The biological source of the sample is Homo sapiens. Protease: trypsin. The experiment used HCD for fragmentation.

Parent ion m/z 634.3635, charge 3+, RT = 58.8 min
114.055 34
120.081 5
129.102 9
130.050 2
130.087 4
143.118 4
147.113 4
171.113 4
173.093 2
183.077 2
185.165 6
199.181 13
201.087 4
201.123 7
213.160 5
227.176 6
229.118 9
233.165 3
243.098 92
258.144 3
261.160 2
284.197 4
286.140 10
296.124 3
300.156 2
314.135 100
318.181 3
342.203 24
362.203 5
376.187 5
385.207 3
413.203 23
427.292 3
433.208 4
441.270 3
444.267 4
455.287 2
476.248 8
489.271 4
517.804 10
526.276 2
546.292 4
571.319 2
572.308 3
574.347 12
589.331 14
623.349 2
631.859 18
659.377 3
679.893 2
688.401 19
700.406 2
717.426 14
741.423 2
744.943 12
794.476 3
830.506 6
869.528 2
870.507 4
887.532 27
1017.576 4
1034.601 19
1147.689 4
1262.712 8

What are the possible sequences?
[Acetyl]-AEAVLIDLFGLKLNSQK
Confidence: firm

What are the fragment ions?
114.055 = b1, 120.081 = immonium F, 129.102 = y1-18, 130.087 = y1-17, 143.118 = int. AV-28, 147.113 = y1, 171.113 = int. AV, 173.093 = y3-17^2, 183.077 = int. EA-18, 185.165 = int. VL-28, 199.181 = int. LI-28, 201.087 = int. EA, 201.123 = int. ID-28, 213.160 = int. VL, 227.176 = int. LI, 229.118 = int. ID, 233.165 = int. LF-28, 243.098 = b2, 258.144 = y2-17, 261.160 = int. LF, 284.197 = int. AVL, 286.140 = a3, 296.124 = b3-18, 300.156 = int. EAV, 314.135 = b3, 318.181 = int. LFG, 342.203 = int. LID, 362.203 = y3, 376.187 = int. DLF, 385.207 = a4, 413.203 = b4, 433.208 = int. DLFG, 441.270 = int. VLID, 444.267 = y8^2, 455.287 = int. LIDL, 476.248 = y4, 489.271 = int. IDLF, 517.804 = y9^2, 571.319 = y5-18, 572.308 = y5-17, 574.347 = y10^2, 589.331 = y5, 623.349 = y11-17^2, 631.859 = y11^2, 679.893 = y12-17^2, 688.401 = y12^2, 700.406 = y6-17, 717.426 = y6, 744.943 = y13^2, 794.476 = y14^2, 830.506 = y7, 869.528 = y8-18, 870.507 = y8-17, 887.532 = y8, 1017.576 = y9-17, 1034.601 = y9, 1147.689 = y10, 1262.712 = y11

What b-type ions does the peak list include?
b1, b2, b3 and b4.